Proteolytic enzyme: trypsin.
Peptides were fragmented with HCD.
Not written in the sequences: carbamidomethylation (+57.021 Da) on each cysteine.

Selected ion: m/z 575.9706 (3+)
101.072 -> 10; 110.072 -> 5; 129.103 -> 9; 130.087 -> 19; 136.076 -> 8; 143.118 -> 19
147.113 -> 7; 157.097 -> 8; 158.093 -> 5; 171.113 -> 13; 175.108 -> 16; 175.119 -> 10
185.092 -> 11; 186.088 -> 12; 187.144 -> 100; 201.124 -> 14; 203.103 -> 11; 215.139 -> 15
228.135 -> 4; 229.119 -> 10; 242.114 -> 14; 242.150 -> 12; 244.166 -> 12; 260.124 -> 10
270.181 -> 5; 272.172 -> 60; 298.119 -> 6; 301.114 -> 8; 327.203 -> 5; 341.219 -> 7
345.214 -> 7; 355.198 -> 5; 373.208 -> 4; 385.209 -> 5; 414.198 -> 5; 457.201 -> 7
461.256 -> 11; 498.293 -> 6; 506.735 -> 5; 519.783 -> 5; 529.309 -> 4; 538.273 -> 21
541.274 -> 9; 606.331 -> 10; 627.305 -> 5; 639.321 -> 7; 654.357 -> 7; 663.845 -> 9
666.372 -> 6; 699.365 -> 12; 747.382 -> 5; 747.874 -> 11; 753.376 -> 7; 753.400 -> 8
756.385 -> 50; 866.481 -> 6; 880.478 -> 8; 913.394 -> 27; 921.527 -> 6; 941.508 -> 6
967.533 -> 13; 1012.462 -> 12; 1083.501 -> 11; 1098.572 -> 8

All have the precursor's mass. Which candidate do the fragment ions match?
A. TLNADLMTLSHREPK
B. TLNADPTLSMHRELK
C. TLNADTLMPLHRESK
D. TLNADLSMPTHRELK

A
Compare the matched b and y ions: 14 for A, 6 for B, 7 for C and 7 for D.

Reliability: 99%
Explained peaks:
110.07: imm(H)
129.10: y1-H2O+
130.09: y1-NH3+
147.11: y1+
158.09: NA-CO internal
186.09: NA internal
187.14: a2+
201.12: LS internal
215.14: b2+
228.14: LN internal
229.12: DL internal
244.17: y2+
301.11: NAD internal
355.20: y3-H2O+
373.21: y3+
414.20: LNAD internal
529.31: y4+
541.27: y9-NH3++
606.33: y10++
663.85: y11++
666.37: y5+
699.37: y12++
747.38: y13-H2O++
747.87: y13-NH3++
753.40: y6+
756.39: y13++
866.48: y7+
967.53: y8+
1098.57: y9+
Probably co-isolated: TTGLVGLAVCNTPHER, charge 3, m/z 575.63; its peaks: y1+ 175.12, b2+ 203.10, b3+ 260.12, y4+ 538.27, y5+ 639.32, y7+ 913.39, y8+ 1012.46, y9+ 1083.50